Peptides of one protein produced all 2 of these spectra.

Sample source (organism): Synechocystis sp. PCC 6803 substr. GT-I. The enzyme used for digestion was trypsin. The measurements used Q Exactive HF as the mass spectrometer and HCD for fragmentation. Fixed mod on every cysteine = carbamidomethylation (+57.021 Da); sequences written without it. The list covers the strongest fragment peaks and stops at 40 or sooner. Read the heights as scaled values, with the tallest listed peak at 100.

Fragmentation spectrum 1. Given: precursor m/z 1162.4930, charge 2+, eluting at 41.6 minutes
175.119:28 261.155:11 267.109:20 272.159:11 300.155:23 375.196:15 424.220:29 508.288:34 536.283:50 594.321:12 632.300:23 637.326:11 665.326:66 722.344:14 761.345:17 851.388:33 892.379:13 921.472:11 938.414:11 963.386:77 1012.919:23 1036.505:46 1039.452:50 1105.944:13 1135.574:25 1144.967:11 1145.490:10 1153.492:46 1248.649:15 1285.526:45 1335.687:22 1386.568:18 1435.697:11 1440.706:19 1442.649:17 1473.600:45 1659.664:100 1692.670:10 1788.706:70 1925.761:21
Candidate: LGEVHEGESTMDFMEQEAER
ID confidence: confident
Labelled peaks: y_1 = 175.12, y_3 = 375.20, y_5 = 632.30, y_6 = 761.35, y_7 = 892.38, y_11 = 1386.57, y_12 = 1473.60, y_14 = 1659.66, y_15 = 1788.71, y_16 = 1925.76, y_16^2+ = 963.39, y_17^2+ = 1012.92, y_19^2+ = 1105.94, b_3 = 300.16, b_5 = 536.28, b_6 = 665.33, b_7 = 722.34, b_8 = 851.39, b_9 = 938.41, b_10 = 1039.45, b_12 = 1285.53, b_15 = 1692.67, a_3 = 272.16, a_5 = 508.29, a_6 = 637.33, precursor-18^2+ = 1153.49, int HE = 267.11

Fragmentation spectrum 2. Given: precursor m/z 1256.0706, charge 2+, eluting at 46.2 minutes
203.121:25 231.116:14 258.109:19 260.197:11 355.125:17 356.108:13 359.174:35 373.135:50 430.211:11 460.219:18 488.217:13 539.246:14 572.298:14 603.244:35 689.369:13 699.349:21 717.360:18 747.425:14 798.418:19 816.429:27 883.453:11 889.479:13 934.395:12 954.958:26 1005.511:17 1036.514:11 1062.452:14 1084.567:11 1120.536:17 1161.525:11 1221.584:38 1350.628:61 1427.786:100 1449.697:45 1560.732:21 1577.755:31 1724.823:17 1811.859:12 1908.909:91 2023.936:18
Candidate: MVQEDPSFQVETDEESGETIIK
ID confidence: confident
Labelled peaks: y_2 = 260.20, y_7 = 747.43, y_9 = 1005.51, y_10 = 1120.54, y_11 = 1221.58, y_12 = 1350.63, y_13 = 1449.70, y_14 = 1577.76, y_15 = 1724.82, y_16 = 1811.86, y_17 = 1908.91, y_17^2+ = 954.96, y_18 = 2023.94, b_2 = 231.12, b_3 = 359.17, b_4 = 488.22, b_5 = 603.24, b_8 = 934.40, b_9 = 1062.45, b_10 = 1161.53, y_14-17 = 1560.73, a_2 = 203.12, a_4 = 460.22, int QE = 258.11, int QED-18 = 355.13, int QED = 373.14

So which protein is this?
Elongation factor G 1 (fusA, P28371).

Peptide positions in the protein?
LGEVHEGESTMDFMEQEAER (38-57), MVQEDPSFQVETDEESGETIIK (428-449).

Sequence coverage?
42 of 695 amino acid residues (6%).